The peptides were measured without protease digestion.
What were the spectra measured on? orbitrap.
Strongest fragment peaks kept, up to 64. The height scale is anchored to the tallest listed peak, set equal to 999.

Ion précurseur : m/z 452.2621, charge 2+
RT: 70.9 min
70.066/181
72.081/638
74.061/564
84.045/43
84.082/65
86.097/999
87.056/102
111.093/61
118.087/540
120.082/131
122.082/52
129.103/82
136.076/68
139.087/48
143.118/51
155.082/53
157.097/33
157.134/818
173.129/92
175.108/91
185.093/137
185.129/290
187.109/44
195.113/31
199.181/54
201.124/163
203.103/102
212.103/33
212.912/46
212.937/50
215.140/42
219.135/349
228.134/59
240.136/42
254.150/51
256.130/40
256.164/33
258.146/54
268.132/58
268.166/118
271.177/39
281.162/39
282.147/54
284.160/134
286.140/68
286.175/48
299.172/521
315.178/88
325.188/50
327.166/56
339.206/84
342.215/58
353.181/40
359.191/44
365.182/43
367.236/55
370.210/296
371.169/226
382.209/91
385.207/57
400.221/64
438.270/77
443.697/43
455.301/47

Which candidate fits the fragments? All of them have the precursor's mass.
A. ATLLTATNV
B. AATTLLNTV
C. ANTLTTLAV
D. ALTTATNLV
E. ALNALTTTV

Option E, ALNALTTTV.

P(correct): 0.98
Assignments: immonium V = 72.081; immonium T = 74.061; immonium L/I = 86.097; immonium N = 87.056; y(1) = 118.087; a(2) = 157.134; internal-TT-CO = 175.108; internal-TT-H2O = 185.093; b(2) = 185.129; y(2)-H2O = 201.124; internal-TT = 203.103; internal-LT = 215.140; y(2) = 219.135; internal-LN = 228.134; internal-ALT-H2O = 268.166; a(3) = 271.177; b(3)-H2O = 281.162; b(3)-NH3 = 282.147; internal-ALT = 286.175; b(3) = 299.172; a(4) = 342.215; b(4)-NH3 = 353.181; b(4) = 370.210; internal-NALT = 400.221